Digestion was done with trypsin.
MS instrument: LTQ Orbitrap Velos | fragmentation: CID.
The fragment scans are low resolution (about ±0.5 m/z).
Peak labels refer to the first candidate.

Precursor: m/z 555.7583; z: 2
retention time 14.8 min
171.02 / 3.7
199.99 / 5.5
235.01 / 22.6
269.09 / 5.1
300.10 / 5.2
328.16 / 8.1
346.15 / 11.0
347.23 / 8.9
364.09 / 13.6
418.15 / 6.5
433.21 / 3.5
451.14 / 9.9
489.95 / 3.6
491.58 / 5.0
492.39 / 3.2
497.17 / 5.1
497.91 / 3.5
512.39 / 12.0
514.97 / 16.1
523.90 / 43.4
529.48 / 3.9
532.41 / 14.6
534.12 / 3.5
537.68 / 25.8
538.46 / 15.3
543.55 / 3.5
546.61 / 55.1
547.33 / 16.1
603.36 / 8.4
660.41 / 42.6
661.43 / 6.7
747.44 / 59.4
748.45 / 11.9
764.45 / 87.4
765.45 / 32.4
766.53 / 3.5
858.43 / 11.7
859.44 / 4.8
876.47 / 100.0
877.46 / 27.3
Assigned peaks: 347.23 y3 | 418.15 y4 | 532.41 y5 | 603.36 y6 | 660.41 y7 | 747.44 y8 | 876.47 y9 | 512.39 y10++ | 235.01 b2 | 364.09 b3 | 451.14 b4 | 764.45 b8 | 858.43 y9-H2O | 346.15 b3-H2O | 433.21 b4-H2O | 546.61 precursor-H2O++ | 661.43 y7 iso1 | 748.45 y8 iso1 | 765.45 b8 iso1 | 877.46 y9 iso1
Best match: SM[Oxidation]ESGANASLK
Confidence: 99%
Close rivals: none
Molecular formula: C43H75N13O19S
Precursor mass error: -0.2 ppm
Cleavages seen: 8 of 10
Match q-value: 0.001
Order taken from the database: S9-K11